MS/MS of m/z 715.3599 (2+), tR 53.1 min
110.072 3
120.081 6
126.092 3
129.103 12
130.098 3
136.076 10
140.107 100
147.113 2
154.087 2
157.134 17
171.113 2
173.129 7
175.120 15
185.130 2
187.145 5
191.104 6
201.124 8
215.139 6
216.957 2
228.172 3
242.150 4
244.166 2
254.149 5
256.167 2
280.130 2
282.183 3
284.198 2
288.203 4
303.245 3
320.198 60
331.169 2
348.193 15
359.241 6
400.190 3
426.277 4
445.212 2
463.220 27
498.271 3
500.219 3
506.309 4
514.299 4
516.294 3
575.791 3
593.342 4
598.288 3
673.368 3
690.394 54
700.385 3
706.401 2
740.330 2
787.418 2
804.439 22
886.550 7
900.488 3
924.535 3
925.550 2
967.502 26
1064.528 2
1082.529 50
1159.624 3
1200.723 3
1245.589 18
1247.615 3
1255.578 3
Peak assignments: 320.198 is a2, 690.394 is y6, 1082.529 is y9, 463.220 is b3, 967.502 is y8, 804.439 is y7, 1245.589 is y10, 157.134 is a1, 175.120 is y1, 348.193 is b2, 136.076 is imm. Y, 120.081 is imm. F, 359.241 is y3, 288.203 is y2, 593.342 is y5, 506.309 is y4, 673.368 is y6-NH3, 787.418 is y7-NH3, 740.330 is b5, 1064.528 is y9-H2O, 445.212 is b3-H2O, 331.169 is b2-NH3, 185.130 is internal AI
Potential peptides: {"K(prop)YDYNPSFAIR": 0.90}
Modified residues: propionylation on K1; Matched intensity: 59%; Backbone bonds with an ion: 10 of 10; Protein: 5'-nucleotidase domain-containing protein 2 (NT5DC2, Q9H857); Position in protein: 109-119; Organism: Homo sapiens

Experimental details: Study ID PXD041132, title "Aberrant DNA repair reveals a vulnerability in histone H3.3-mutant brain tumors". Taxon: Homo sapiens. The sample: strain: U2OS; material: cells (histone gel bands from total extract). The protease used was trypsin. Acquired on Q Exactive HF with HCD.